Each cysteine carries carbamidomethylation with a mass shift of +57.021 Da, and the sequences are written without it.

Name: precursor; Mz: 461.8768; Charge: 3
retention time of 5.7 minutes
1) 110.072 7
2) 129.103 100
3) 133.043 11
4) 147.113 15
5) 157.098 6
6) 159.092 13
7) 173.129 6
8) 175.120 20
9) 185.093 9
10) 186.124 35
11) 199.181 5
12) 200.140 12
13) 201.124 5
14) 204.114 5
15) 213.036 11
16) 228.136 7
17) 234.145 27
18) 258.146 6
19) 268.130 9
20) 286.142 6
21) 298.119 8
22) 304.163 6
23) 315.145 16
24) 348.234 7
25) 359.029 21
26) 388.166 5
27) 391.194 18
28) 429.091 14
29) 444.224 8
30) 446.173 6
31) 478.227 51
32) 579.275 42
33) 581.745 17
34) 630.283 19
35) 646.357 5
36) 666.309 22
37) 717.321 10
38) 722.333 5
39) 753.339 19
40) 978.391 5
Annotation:
133.043: imm. C(cam)
175.120: y1
186.124: b2
268.130: internal PST-H2O
286.142: internal PST
304.163: y2
391.194: y3
446.173: internal PSTC
478.227: y4
579.275: y5
666.309: y6
753.339: y7
Rank 1: GKPSTCSSTSSER [99%]
Mods: only the fixed ones; Precursor error: -0.7 ppm; Bonds covered: 8 of 12; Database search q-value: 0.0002; Protein match: Disintegrin and metalloproteinase domain-containing protein 10 (adam10a, A0A1D5NT24); Protein's organism: Danio rerio; Precursor neutral mass: 1382.609 Da; Order not fixed by the main ion series: G1-K2, P3-C6

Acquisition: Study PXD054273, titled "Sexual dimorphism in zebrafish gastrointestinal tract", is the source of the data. Taxonomy: Danio rerio. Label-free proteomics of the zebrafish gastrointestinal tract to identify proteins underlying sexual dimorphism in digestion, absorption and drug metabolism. Sample details: material: gastrointestinal tract. Protein cleavage by trypsin. Run on Q Exactive HF, fragmented with HCD.